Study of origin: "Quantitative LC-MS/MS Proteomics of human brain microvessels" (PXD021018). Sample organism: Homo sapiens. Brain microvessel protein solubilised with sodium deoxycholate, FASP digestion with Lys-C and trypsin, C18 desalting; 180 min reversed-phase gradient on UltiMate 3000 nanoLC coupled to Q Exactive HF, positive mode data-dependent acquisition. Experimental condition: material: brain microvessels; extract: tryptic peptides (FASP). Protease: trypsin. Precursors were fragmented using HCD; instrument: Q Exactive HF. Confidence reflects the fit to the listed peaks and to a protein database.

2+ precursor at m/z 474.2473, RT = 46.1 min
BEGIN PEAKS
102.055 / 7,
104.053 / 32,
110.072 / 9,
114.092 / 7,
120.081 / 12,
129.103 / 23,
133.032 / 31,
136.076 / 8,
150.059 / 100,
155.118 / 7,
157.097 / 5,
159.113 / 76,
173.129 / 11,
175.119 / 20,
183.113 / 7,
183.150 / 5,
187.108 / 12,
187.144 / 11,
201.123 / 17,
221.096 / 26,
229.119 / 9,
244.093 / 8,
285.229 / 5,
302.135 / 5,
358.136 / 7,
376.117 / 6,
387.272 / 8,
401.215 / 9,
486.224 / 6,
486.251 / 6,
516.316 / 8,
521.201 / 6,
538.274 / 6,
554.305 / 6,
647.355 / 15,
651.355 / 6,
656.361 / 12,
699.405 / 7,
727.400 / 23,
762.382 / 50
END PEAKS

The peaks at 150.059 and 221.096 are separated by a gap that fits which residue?
Observed difference: 71.037. Matching residue: alanine (A). Residue mass: 71.037.

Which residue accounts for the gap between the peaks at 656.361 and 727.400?
The gap equals 71.039 and corresponds to alanine (A), which has a residue mass of 71.037.

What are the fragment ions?
y1+: 150.059
y2+: 221.096
b4+: 486.251
b6+: 656.361
b7+: 727.400
a7+: 699.405
imm. E: 102.055
imm. M: 104.053

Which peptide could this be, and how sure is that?
* KIEDLGAAM, probability 98%

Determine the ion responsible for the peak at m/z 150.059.
The peak at m/z 150.059 is assigned to y1+, which represents the last residue (M), charge 1+.